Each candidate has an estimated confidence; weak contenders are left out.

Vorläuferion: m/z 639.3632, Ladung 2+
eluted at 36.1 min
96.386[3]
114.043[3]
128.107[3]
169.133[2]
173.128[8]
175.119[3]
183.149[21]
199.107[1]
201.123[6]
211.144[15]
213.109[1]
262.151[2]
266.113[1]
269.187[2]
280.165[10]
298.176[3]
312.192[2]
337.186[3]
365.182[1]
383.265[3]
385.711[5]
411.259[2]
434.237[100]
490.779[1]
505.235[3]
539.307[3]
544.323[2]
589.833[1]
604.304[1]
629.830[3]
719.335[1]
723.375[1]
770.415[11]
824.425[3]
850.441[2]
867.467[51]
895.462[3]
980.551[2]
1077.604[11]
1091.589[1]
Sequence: VTPLPPEQQIR [0.99]
Mods: none | Formula: C57H96N16O17 | Theoretical neutral mass: 1276.7139 Da | Precursor error: -1.6 ppm | Intensity explained: 89% | Bonds covered: 8 of 10 | Measured neutral mass: 1276.712 Da | Residues whose order the peaks leave open: Q8-I10
Ion assignments:
96.386[3] = ?
114.043[3] = ?
128.107[3] = ?
169.133[2] = ?
173.128[8] = a2
175.119[3] = y1
183.149[21] = internal PL-28
199.107[1] = internal TP
201.123[6] = b2
211.144[15] = internal PL
213.109[1] = ?
262.151[2] = ?
266.113[1] = ?
269.187[2] = ?
280.165[10] = b3-18
298.176[3] = b3
312.192[2] = internal TPL
337.186[3] = y5(2+)
365.182[1] = ?
383.265[3] = a4
385.711[5] = y6(2+)
411.259[2] = b4
434.237[100] = y7(2+)
490.779[1] = y8(2+)
505.235[3] = ?
539.307[3] = y9(2+)
544.323[2] = y4
589.833[1] = y10(2+)
604.304[1] = ?
629.830[3] = ?
719.335[1] = ?
723.375[1] = ?
770.415[11] = y6
824.425[3] = ?
850.441[2] = y7-17
867.467[51] = y7
895.462[3] = ?
980.551[2] = y8
1077.604[11] = y9
1091.589[1] = ?

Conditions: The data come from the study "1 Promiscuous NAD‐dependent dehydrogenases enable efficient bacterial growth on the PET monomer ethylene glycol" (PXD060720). The sample material stems from Paracoccus denitrificans SD1. Digestion was done with trypsin. Acquisition: HCD on Orbitrap Exploris 480.